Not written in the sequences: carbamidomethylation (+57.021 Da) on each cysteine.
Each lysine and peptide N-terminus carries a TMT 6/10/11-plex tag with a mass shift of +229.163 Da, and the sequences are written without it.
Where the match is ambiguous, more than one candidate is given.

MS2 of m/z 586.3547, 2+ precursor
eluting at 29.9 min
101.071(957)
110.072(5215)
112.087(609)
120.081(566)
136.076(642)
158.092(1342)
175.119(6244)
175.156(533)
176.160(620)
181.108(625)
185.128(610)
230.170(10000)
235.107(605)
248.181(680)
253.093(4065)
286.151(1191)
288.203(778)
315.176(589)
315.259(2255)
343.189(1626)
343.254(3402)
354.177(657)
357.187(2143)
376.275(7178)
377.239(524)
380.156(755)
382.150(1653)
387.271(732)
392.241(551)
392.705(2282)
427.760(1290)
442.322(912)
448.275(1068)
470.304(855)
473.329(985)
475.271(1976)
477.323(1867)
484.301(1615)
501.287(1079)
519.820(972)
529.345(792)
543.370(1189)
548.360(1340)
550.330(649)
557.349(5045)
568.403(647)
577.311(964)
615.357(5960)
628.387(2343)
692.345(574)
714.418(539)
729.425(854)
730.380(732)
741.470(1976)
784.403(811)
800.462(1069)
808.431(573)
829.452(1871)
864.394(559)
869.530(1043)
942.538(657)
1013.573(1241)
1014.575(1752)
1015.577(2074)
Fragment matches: 175.119 is y1 +R | 615.357 is y5 | 730.380 is y6 +D | 829.452 is y7 +V | 343.254 is b1 +I | 442.322 is b2 +V | 557.349 is b3 +D | 628.387 is b4 +A | 741.470 is b5 +L | 869.530 is b6 +Q | 158.092 is y1-NH3 | 286.151 is y2-NH3 | 315.259 is a1 | 101.071 is imm(Q) | 112.087 is imm(R-NH3) | 230.170 is tag ion
Putative peptide: IVDALQQR
ID confidence: 0.99
Mods: only the fixed ones; Monoisotopic mass: 1170.6924 Da; Precursor mass error: +2.1 ppm; Explained intensity: 43%; Bonds covered: 7 of 7; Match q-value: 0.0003; Organism: Oceanidesulfovibrio marinus; Precursor neutral mass: 1170.695 Da

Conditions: organism=Oceanidesulfovibrio marinus. Recorded for this sample: run type: fraction series; strain: CS1; material: cells. Protein digestion was performed with trypsin. Tandem mass spectra were obtained on Q Exactive Plus by means of HCD fragmentation.